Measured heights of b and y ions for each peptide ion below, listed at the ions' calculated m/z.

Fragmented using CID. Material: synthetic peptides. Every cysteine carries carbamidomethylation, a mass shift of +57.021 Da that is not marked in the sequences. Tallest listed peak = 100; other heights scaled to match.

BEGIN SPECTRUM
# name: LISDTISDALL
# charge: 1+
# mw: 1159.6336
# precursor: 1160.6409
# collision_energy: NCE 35
Product m/z	I	Annotation
429.234	1	b4
530.282	4	b5
631.366	1	y6
643.366	9	b6
730.398	3	b7
732.414	3	y7
845.425	10	b8
916.462	73	b9
934.473	3	y9
1029.546	100	b10
1047.557	2	y10
END SPECTRUM

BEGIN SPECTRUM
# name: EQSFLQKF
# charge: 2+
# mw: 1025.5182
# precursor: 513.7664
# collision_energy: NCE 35
Product m/z	I	Annotation
166.086	38	y1
258.108	2	b2
294.181	17	y2
345.140	1	b3
385.216	2	y6(2+)
422.240	29	y3
431.227	26	b7(2+)
492.209	9	b4
535.324	19	y4
605.293	3	b5
682.392	4	y5
733.352	18	b6
769.424	10	y6
861.446	100	b7
END SPECTRUM

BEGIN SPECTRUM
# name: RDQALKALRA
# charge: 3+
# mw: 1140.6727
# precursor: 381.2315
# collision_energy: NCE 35
Product m/z	I	Annotation
200.601	2	b3(2+)
215.642	2	y4(2+)
236.119	3	b4(2+)
246.156	3	y2
272.135	39	b2
279.690	15	y5(2+)
292.661	1	b5(2+)
336.232	9	y6(2+)
356.709	1	b6(2+)
359.240	34	y3
371.750	7	y7(2+)
392.227	11	b7(2+)
400.194	16	b3
430.277	100	y4
435.780	34	y8(2+)
471.231	62	b4
493.293	3	y9(2+)
558.372	55	y5
584.315	62	b5
671.456	5	y6
712.410	3	b6
END SPECTRUM